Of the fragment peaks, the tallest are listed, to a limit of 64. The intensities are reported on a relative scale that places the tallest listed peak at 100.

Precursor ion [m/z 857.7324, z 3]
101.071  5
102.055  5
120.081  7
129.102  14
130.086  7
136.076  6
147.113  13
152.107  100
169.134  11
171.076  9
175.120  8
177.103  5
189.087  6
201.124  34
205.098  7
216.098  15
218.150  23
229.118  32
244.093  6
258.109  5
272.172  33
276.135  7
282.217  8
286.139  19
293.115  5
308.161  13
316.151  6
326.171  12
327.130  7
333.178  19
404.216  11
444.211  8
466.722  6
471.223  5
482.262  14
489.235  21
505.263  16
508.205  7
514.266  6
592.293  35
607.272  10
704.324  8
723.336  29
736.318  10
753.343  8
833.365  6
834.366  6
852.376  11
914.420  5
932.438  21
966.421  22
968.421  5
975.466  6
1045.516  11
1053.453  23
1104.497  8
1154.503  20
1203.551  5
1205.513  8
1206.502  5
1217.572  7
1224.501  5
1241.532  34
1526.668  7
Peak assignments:
y1 +K: 147.113
y2 +A: 218.150
y3 +D: 333.178
y4 +A: 404.216
y5 +T: 505.263
y6 +S: 592.293
y7 +M: 723.336
y8 +E: 852.376
y9 +N: 966.421
y10 +S: 1053.453
y11 +T: 1154.503
y12 +S: 1241.532
y15 +GDI: 1526.668
b2 +VE: 229.118
b3 +S: 316.151
b4 +Q: 444.211
b5 +Y: 607.272
b6 +E: 736.318
b7 +K[Crotonyl]: 932.438
b7^2+: 466.722
b8 +I: 1045.516
b10 +GD: 1217.572
y1-H2O: 129.102
y1-NH3: 130.086
y8-H2O: 834.366
y12-NH3: 1224.501
b7-H2O: 914.420
a2: 201.124
internal ST-H2O: 171.076
internal ST: 189.087
internal SQ: 216.098
internal NE: 244.093
internal ADA: 258.109
internal IGD: 286.139
internal YE: 293.115
internal EK[Crotonyl]-H2O: 308.161
internal EK[Crotonyl]: 326.171
internal YEK[Crotonyl]-H2O: 471.223
internal K[Crotonyl]IGD: 482.262
internal YEK[Crotonyl]: 489.235
internal ESQY: 508.205
imm Q: 101.071
imm E: 102.055
imm Y: 136.076
Putative IDs:
1. VESQYEK[Crotonyl]IGDISTSNEMSTADAK (0.99)
PTMs: crotonylation on K7
Molecular formula: C107H171N27O44S
Theoretical neutral mass: 2570.1694 Da
Precursor error: +2.3 ppm
Intensity explained: 70%
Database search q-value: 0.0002
Species: Escherichia coli
Order not fixed by the main ion series: V1-E2, G9-D10

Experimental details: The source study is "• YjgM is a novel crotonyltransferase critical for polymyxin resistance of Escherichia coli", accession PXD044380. The biological source of the sample is Escherichia coli. Recorded for this sample: material: whole-cell protein; genotype: wild type; extract: crotonyl-lysine peptide enrichment. Digestion enzyme: trypsin. The instrument was Q Exactive, and the fragmentation method was HCD.